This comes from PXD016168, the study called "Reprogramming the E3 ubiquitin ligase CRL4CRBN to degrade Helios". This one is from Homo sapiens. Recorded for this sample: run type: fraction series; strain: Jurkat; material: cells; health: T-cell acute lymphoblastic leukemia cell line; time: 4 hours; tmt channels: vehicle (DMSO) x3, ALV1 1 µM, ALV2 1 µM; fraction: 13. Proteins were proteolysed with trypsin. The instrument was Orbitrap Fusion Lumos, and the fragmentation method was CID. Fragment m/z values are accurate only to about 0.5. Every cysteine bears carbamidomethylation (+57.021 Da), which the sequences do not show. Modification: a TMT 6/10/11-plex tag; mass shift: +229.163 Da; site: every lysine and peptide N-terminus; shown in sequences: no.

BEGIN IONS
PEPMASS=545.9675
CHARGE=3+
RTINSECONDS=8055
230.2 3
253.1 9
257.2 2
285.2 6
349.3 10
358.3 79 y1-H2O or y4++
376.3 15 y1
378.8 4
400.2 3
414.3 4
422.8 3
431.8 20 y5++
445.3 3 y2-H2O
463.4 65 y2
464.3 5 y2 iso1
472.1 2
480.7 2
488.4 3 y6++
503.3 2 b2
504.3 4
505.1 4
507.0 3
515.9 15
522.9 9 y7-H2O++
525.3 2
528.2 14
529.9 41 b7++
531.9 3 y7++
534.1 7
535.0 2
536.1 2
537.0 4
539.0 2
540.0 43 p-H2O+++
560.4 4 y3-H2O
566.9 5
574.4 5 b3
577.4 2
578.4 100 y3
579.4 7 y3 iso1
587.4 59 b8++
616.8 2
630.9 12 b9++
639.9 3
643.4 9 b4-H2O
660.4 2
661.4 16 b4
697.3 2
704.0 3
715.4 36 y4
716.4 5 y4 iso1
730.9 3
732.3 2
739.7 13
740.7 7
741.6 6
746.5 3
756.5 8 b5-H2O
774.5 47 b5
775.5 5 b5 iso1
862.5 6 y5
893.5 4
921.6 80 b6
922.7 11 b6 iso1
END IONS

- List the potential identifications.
  SWASLFHDSK (almost certain)

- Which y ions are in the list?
  y1, y2, y3, y4, y5, y6 and y7.

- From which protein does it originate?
  Ubiquitin carboxyl-terminal hydrolase 10 (USP10, Q14694), residues 341 to 350.